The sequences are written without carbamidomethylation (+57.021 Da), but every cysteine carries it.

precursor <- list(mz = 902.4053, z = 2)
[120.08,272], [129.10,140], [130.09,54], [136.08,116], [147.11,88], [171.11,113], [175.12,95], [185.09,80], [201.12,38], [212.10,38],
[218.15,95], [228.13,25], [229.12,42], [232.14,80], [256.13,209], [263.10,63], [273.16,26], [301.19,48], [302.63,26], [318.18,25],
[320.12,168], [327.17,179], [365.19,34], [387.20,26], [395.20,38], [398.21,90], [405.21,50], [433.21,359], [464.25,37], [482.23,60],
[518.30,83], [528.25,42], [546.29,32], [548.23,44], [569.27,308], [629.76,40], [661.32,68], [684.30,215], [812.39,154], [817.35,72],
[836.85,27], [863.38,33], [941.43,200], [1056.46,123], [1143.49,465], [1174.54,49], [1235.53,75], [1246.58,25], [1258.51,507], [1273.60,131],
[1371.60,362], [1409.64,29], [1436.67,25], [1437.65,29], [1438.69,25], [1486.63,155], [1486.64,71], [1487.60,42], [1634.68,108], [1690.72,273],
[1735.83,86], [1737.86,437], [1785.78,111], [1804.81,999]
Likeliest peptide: IGFDLDSDEKDSSYGR
Posterior probability: 99%
Mods: none
Chemical formula: C76H114N20O31
Theoretical neutral mass: 1802.7959 Da
Precursor mass error: +0.1 ppm
Backbone bonds with an ion: 15 of 15
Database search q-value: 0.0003
Protein match: Clp R domain-containing protein (LOC100825356, I1ITH3)
Taxon: Brachypodium distachyon
Precursor neutral mass: 1802.796 Da
Annotated peaks: imm(F) 120.08; imm(Y) 136.08; b2 171.11; y1 175.12; internal-DL-CO 201.12; internal-DL 229.12; y2 232.14; internal-FD 263.10; b3 318.18; internal-GFD 320.12; y3 395.20; a4 405.21; b4 433.21; y4 482.23; a5 518.30; b5 546.29; y5 569.27; y11++ 629.76; b6 661.32; y6 684.30; y7 812.39; y14++ 817.35; y15-H2O++ 836.85; b8 863.38; y8 941.43; y9 1056.46; y10 1143.49; y11 1258.51; y12 1371.60; y13 1486.63; y15 1690.72

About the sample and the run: Organism: Brachypodium distachyon. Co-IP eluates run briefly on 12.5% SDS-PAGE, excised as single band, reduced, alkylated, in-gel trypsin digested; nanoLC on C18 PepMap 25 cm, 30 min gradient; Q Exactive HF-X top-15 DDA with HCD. Recorded for this sample: material: leaf; health: healthy; extract: co-immunoprecipitation eluate, in-gel trypsin digest. Proteolytic enzyme: trypsin. Fragment peaks have been charge-reduced to 1+ wherever their charge could be determined.